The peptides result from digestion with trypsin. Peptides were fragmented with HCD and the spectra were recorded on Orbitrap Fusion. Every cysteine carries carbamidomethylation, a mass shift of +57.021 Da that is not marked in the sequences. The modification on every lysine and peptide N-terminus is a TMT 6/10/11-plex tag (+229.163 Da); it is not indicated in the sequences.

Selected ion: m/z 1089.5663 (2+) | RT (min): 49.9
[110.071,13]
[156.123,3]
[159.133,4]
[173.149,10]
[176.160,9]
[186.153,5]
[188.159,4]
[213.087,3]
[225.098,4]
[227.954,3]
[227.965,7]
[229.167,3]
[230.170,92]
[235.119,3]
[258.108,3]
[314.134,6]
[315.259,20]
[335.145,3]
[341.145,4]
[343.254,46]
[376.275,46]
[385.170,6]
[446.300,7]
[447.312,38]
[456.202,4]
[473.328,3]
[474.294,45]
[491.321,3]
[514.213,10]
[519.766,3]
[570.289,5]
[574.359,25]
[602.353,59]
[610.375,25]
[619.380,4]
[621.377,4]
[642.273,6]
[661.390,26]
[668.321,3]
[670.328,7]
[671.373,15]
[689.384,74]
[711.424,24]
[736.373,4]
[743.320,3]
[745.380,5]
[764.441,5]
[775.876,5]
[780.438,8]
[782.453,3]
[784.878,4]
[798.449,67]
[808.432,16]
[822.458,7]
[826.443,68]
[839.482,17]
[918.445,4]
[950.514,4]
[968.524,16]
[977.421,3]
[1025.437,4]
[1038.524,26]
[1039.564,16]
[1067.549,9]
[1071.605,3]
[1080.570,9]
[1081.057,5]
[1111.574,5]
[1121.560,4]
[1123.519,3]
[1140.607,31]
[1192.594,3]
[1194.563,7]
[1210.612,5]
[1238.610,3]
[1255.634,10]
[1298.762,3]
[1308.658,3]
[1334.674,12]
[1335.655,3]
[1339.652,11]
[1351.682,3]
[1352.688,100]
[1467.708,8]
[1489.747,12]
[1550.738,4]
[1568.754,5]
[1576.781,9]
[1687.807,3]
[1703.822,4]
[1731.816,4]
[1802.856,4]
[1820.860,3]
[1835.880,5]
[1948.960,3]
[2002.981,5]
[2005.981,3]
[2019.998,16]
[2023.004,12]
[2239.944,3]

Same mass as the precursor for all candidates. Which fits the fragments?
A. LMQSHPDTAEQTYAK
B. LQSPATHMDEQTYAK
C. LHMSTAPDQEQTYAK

Pick A, LMQSHPDTAEQTYAK. Matches (b and y ions) = 31 for A, 17 for B and 18 for C.

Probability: 99%
Interpreted peaks:
  1352.688 y10
  230.170 tag ion
  689.384 b4
  826.443 b5
  798.449 a5
  602.353 b3
  343.254 b1
  376.275 y1
  474.294 b2
  447.312 y2
  1140.607 y8
  661.390 a4
  1038.524 b7
  610.375 y3
  574.359 a3
  711.424 y4
  315.259 a1
  839.482 y5
  1039.564 y7
  808.432 b5-18
  968.524 y6
  671.373 b4-18
  110.071 imm. H
  1489.747 y11
  1334.674 y10-18
  1339.652 b10
  1255.634 y9
  514.213 internal PDTAE
  1576.781 y12
  1080.570 prec-18^2
  1467.708 b11
  670.328 b10^2
  446.300 a2
  822.458 y5-17
  642.273 internal PDTAEQ
  314.134 internal PDT
  385.170 internal PDTA
  775.876 b12-18^2
  1210.612 b9
  1835.880 y14
  745.380 y11^2
  1081.057 prec-17^2
  1568.754 b12
  570.289 b8^2
  1802.856 b14
  950.514 y6-18
  736.373 y11-18^2
  1703.822 a13
  1121.560 b8-18
  918.445 y14^2
  1731.816 b13
  225.098 internal SH
  1550.738 b12-18
  784.878 b12^2
  258.108 internal EQ
  1238.610 y9-17
  519.766 b7^2
  213.087 internal PD
  1192.594 b9-18
  1335.655 y10-17
  235.119 internal HP
  1687.807 y13-17